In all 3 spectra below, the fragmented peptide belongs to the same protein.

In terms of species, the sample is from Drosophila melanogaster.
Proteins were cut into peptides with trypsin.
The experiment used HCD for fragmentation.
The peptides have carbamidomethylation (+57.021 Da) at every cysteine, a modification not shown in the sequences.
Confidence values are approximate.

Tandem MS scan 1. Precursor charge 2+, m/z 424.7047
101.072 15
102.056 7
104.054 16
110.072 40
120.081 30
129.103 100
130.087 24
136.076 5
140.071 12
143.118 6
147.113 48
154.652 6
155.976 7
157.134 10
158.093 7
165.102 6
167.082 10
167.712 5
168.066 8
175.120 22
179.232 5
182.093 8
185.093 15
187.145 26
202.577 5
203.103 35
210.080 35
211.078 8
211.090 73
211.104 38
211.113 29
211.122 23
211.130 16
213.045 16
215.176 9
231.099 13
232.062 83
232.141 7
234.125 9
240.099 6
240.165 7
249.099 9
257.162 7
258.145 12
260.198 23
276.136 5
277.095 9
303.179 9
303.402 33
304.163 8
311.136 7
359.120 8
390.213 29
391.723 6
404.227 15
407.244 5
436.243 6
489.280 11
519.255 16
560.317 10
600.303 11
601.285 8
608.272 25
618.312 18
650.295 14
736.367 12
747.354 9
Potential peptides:
  TEQDDIK - 95%
Fragment ions:
101.072: immonium Q
102.056: immonium E
129.103: y1-H2O
130.087: y1-NH3
147.113: y1
203.103: a2
231.099: b2
260.198: y2
600.303: y5-H2O
601.285: y5-NH3
618.312: y5
747.354: y6

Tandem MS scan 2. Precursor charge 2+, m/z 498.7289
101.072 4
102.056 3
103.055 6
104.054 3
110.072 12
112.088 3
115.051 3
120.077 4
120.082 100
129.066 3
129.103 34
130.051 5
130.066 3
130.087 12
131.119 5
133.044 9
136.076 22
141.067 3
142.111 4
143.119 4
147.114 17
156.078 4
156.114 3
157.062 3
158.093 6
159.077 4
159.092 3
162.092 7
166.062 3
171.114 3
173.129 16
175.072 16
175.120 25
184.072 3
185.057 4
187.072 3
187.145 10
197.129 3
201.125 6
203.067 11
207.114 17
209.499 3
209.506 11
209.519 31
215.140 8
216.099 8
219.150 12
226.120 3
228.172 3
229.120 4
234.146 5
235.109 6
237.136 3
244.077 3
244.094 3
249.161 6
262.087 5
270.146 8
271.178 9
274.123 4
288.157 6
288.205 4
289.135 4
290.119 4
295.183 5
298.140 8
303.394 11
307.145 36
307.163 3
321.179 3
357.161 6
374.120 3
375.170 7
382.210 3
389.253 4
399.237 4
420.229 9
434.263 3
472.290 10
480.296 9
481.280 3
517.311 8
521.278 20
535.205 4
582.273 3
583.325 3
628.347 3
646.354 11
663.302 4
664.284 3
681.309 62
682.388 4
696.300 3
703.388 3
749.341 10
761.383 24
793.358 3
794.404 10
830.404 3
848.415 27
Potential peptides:
  DSICTICK - 99%
Fragment ions:
129.103: y1-H2O
130.087: y1-NH3
133.044: immonium C(cam)
147.114: y1
175.072: a2
185.057: b2-H2O
203.067: b2
288.157: a3
289.135: y2-H2O
290.119: y2-NH3
298.140: b3-H2O
307.145: y2
357.161: int(ICT-H2O)
375.170: int(ICT)
420.229: y3
521.278: y4
535.205: int(CTIC)
663.302: y5-H2O
664.284: y5-NH3
681.309: y5

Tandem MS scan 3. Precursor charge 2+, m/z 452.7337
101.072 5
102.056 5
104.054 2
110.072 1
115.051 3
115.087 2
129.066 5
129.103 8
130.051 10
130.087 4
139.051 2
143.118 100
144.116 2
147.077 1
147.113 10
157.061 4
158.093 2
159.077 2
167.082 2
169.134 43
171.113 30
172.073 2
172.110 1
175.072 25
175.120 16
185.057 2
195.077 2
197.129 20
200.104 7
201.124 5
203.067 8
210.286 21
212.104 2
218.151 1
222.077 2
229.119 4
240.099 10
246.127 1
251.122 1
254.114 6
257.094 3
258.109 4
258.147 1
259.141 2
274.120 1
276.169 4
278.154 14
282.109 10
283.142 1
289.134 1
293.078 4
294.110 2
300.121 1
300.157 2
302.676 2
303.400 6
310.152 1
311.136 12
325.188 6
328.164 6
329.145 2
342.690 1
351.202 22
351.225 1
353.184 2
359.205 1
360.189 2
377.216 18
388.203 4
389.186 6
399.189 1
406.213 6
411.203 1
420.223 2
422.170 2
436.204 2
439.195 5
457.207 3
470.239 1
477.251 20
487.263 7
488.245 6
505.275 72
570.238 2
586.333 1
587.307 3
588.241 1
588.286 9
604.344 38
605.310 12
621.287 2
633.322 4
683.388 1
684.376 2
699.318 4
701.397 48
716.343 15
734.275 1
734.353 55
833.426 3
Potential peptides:
  AVEQAQMK - 99%
Fragment ions:
101.072: immonium Q
102.056: immonium E
104.054: immonium M
129.103: y1-H2O
130.087: y1-NH3
143.118: a2
147.113: y1
171.113: b2
278.154: y2
300.157: b3
311.136: int(EQA-H2O)
328.164: int(QAQ)
329.145: int(EQA)
388.203: y3-H2O
389.186: y3-NH3
406.213: y3
457.207: int(EQAQ)
477.251: y4
588.286: y5-NH3
605.310: y5
716.343: y6-H2O
734.353: y6
833.426: y7
Looks chimeric with: DSPVQTTR (2+, m/z 452.23): y1 175.120, b2 203.067, y2 276.169, b3 300.121, y3 377.216, b4 399.189, y4 505.275, y5 604.344, y6 701.397

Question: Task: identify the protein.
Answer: BcDNA.GH08312 (Sap-r, Q9Y125).

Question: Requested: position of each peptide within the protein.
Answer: DSICTICK (69-76), AVEQAQMK (543-550), TEQDDIK (795-801).

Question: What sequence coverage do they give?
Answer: The protein has 953 residues and they cover 23 of them (2%).